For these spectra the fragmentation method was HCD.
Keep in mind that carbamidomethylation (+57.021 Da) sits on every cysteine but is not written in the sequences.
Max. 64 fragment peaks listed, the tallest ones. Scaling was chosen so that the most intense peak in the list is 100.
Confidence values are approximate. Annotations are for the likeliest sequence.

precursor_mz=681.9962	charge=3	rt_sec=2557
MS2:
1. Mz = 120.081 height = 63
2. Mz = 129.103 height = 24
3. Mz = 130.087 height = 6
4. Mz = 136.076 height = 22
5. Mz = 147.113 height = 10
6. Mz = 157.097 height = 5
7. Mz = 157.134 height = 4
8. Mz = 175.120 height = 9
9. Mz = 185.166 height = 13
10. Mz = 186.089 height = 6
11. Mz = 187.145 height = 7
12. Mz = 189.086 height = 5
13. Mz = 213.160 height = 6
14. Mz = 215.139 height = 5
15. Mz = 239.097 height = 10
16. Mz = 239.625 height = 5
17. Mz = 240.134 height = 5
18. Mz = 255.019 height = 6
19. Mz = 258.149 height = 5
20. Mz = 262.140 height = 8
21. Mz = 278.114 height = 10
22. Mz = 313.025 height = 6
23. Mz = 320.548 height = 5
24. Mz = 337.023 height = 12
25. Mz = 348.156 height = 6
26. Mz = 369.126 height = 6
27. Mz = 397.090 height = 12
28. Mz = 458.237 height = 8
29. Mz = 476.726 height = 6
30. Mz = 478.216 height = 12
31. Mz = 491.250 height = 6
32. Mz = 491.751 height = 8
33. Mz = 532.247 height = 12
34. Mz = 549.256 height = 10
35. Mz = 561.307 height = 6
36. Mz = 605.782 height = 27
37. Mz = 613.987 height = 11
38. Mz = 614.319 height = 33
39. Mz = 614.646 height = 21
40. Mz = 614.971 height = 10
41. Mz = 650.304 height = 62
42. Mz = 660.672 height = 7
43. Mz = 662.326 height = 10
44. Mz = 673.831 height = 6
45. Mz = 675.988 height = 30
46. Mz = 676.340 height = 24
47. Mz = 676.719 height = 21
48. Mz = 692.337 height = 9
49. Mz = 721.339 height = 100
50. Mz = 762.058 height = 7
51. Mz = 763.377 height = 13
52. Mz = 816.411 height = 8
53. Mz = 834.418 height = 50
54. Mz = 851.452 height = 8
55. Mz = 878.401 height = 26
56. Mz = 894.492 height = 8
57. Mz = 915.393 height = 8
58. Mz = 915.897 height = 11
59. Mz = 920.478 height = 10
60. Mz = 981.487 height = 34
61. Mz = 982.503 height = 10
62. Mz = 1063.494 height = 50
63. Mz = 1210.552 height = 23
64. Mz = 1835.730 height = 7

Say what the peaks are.
147.113: y1, 262.140: y2, 478.216: y4, 549.256: y5, 650.304: y6, 721.339: y7, 834.418: y8, 981.487: y9, 491.250: y9^2+, 458.237: b4, 692.337: b6, 763.377: b7, 878.401: b8, 1063.494: b10, 532.247: b10^2+, 1210.552: b11, 605.782: b11^2+, 662.326: b12^2+, 129.103: y1-18, 130.087: y1-17, 816.411: y8-18, 675.988: p-18^3+, 186.089: internal GQ, 120.081: imm(F)

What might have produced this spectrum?
RSVDFSADGQFLATASEDK
P(correct): 0.99

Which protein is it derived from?
POC1 centriolar protein homolog B (POC1B, Q8TC44), residues 106 to 124.

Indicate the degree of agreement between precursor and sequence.
Calculated m/z 681.9921 implies an error of +6.0 ppm.